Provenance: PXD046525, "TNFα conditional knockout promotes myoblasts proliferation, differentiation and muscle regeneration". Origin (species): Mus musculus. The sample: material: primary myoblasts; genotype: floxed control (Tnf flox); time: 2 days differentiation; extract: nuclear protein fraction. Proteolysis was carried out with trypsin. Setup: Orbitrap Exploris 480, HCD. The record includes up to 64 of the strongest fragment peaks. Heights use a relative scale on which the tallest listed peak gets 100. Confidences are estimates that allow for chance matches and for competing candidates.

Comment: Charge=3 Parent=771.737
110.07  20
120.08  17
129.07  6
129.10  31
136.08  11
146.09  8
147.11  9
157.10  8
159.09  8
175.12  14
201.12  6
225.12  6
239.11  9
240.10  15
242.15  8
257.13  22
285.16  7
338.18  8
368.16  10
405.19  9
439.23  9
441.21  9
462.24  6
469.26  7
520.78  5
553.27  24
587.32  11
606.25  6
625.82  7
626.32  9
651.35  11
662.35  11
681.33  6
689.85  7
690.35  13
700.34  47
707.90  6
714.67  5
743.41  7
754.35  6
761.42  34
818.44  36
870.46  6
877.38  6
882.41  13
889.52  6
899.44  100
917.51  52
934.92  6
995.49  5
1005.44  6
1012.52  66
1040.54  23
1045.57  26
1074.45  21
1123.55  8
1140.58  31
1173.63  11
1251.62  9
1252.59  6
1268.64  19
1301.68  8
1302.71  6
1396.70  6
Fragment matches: [(175.12, "y1"), (338.18, "y2"), (439.23, "y3"), (553.27, "y4"), (700.34, "y5"), (899.44, "y7"), (1012.52, "y8"), (1140.58, "y9"), (1268.64, "y10"), (1396.70, "y11"), (462.24, "b4"), (662.35, "b6"), (761.42, "b7"), (818.44, "b8"), (917.51, "b9"), (1045.57, "b10"), (1173.63, "b11"), (587.32, "b11++"), (1301.68, "b12"), (651.35, "b12++"), (707.90, "b13++"), (754.35, "y6-NH3"), (882.41, "y7-NH3"), (995.49, "y8-NH3"), (1123.55, "y9-NH3"), (1251.62, "y10-NH3"), (625.82, "y10-H2O++"), (689.85, "y11-H2O++"), (743.41, "b7-H2O"), (889.52, "a9"), (129.10, "int(VG-CO)"), (157.10, "int(VG)"), (201.12, "int(SL)"), (242.15, "int(QL)"), (257.13, "int(QQ)"), (285.16, "int(GVQ)"), (120.08, "imm F"), (136.08, "imm Y"), (626.32, "y10-H2O++ isotope")]
Candidates: {"KFAN[+0.9840]SLVGVQQQLQAFNTYR": "95%"}
Mods: deamidation on N4
Molecular formula: C104H161N29O31
Share of listed intensity explained: 76%
Cleavages seen: 14 of 19
Taxon: Mus musculus
Observed mass: 2312.189 Da
Order taken from the database: K1-N4, S5-L6, Q14-A15